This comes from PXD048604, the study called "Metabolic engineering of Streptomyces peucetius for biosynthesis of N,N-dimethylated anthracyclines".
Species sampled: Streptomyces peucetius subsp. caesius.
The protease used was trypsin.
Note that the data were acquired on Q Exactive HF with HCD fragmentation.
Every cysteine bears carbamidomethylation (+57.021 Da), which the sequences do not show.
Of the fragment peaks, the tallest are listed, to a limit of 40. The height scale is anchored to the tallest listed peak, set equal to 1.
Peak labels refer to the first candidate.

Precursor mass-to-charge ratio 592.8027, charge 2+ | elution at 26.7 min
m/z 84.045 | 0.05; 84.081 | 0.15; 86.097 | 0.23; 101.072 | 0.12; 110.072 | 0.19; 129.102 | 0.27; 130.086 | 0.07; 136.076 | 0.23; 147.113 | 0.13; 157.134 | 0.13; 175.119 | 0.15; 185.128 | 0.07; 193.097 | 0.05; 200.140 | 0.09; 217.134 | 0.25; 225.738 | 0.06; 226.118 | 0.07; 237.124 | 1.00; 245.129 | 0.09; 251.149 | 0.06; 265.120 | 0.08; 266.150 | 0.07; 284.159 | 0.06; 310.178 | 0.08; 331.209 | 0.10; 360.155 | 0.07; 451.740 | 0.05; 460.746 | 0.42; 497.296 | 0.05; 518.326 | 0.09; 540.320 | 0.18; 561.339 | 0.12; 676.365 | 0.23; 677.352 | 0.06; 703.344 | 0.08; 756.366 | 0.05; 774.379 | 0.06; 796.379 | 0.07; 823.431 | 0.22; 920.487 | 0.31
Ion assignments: 84.081 imm. K-NH3, 129.102 y1-H2O+, 130.086 y1-NH3+, 136.076 imm. Y, 147.113 y1+, 200.140 y2-H2O+, 217.134 internal PF-CO, 237.124 a2+, 245.129 internal PF, 265.120 b2+, 360.155 internal PFD, 451.740 y8-H2O++, 460.746 y8++, 561.339 y5+, 676.365 y6+, 703.344 internal PFDTNK, 823.431 y7+, 920.487 y8+
Possible peptides:
1. TYPFDTNKAK | 99%
Mods: none
Molecular formula: C54H81N13O17
Precursor error: +3.0 ppm
Backbone bonds with an ion: 5 of 9
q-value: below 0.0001
Residues the ladder does not order: T1-Y2, T6-A9